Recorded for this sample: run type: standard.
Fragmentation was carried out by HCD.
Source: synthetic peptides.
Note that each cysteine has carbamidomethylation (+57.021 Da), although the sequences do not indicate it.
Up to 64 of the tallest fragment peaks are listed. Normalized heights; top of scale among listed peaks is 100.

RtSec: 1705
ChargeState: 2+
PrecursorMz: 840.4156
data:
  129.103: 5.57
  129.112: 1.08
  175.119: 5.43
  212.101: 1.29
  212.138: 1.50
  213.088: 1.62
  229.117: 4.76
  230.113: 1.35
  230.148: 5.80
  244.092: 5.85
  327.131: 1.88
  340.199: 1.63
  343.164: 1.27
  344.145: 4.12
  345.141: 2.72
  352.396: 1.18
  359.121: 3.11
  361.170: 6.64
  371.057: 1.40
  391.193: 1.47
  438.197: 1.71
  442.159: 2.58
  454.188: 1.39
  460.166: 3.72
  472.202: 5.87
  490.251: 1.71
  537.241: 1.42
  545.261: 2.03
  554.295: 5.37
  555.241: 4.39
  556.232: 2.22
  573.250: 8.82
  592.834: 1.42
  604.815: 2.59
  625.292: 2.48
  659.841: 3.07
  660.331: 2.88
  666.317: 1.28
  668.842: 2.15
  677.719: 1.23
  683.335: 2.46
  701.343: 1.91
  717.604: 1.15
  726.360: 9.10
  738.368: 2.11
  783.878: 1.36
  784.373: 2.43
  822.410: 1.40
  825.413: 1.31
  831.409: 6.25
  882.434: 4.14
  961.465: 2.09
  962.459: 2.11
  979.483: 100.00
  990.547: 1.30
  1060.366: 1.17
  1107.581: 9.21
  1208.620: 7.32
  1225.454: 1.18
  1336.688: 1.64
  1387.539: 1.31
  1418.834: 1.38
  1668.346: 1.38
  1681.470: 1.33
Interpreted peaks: 175.119 (y1+); 391.193 (y3+); 625.292 (y5+); 738.368 (y6+); 825.413 (y7+); 882.434 (y8+); 979.483 (y9+); 490.251 (y9++); 1107.581 (y10+); 554.295 (y10++); 1208.620 (y11+); 604.815 (y11++); 1336.688 (y12+); 668.842 (y12++); 726.360 (y13++); 783.878 (y14++); 229.117 (b2+); 344.145 (b3+); 472.202 (b4+); 573.250 (b5+); 701.343 (b6+); 961.465 (y9-H2O+); 962.459 (y9-NH3+); 659.841 (y12-H2O++); 660.331 (y12-NH3++); 454.188 (b4-H2O+); 555.241 (b5-H2O+); 556.232 (b5-NH3+); 683.335 (b6-H2O+); 831.409 (p-H2O++); 212.101 (int. QT-H2O); 212.138 (int. TK-H2O); 230.113 (int. QT); 230.148 (int. TK); 244.092 (int. DQ); 327.131 (int. DQT-H2O); 345.141 (int. DQT); 359.121 (int. DDQ); 460.166 (int. DDQT); 129.112 (immonium R)
Rank 1: LDDQTKPGSLSFSER
Match confidence: almost certain, 99%
Chemical formula: C71H114N20O27
Matched intensity: 84%
Cleavages seen: 12 of 14
Measured neutral mass: 1678.817 Da